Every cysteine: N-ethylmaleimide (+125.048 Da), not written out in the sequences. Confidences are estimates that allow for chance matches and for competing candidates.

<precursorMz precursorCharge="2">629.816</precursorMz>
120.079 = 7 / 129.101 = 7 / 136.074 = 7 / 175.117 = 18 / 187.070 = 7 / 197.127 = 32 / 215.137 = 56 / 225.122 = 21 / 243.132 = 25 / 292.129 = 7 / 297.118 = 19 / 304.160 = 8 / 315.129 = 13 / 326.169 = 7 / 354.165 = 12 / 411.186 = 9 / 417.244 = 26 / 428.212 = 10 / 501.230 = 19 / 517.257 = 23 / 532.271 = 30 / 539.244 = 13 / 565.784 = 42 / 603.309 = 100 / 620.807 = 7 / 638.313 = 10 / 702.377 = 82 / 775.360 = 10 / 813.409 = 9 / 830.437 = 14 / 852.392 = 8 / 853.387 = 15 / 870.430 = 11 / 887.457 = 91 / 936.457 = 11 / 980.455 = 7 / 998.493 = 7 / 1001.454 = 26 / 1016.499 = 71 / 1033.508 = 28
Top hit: ELEGQVADLER, confident, 99%
Modified residues: none
Explained intensity: 73%
Peak annotations: y1 = 175.117; y2 = 304.160; y3 = 417.244; y4 = 532.271; y5 = 603.309; y6 = 702.377; y7 = 830.437; y8 = 887.457; y9 = 1016.499; b2 = 243.132; y7-NH3 = 813.409; y8-NH3 = 870.430; y9-H2O = 998.493; b2-H2O = 225.122; b3-H2O = 354.165; b4-H2O = 411.186; b5-H2O = 539.244; b6-H2O = 638.313; a2 = 215.137; prec-H2O++ = 620.807; EG internal = 187.070; EGQ-H2O internal = 297.118; EGQ internal = 315.129; LEGQ internal = 428.212

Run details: The study covers Yarrowia lipolytica and Rhodotorula toruloides. The sample: strain: IFO0880; material: cells; method: label-free data-dependent acquisition, Orbitrap Fusion Lumos. Cleaved with trypsin. Fragmentation technique: HCD.